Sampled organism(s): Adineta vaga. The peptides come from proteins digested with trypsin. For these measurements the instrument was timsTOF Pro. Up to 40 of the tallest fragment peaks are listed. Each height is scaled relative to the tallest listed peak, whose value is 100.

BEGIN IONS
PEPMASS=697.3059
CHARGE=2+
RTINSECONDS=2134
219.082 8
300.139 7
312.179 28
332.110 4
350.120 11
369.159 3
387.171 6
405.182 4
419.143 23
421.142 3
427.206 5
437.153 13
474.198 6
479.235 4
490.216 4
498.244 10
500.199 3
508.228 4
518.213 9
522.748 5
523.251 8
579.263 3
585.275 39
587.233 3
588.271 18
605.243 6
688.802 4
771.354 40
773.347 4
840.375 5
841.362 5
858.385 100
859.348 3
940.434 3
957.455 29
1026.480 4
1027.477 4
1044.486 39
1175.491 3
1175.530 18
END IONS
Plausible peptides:
* SMMSVSWSADHR 99%
Modified residues: none
Mass error: +4.2 ppm
Explained intensity: 88%
Cleavages seen: 9 of 11
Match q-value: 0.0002
Observed mass: 1392.597 Da
Peak labels: 219.082 b2; 312.179 y2; 332.110 b3-H2O; 350.120 b3; 405.182 MSVS internal; 419.143 b4-H2O; 427.206 y3; 437.153 b4; 479.235 y8++; 498.244 y4; 518.213 b5-H2O; 522.748 y9++; 579.263 y10-H2O++; 585.275 y5; 588.271 y10++; 605.243 b6-H2O; 771.354 y6; 840.375 y7-H2O; 841.362 y7-NH3; 858.385 y7; 940.434 y8-NH3; 957.455 y8; 1026.480 y9-H2O; 1027.477 y9-H2O iso1; 1044.486 y9; 1175.530 y10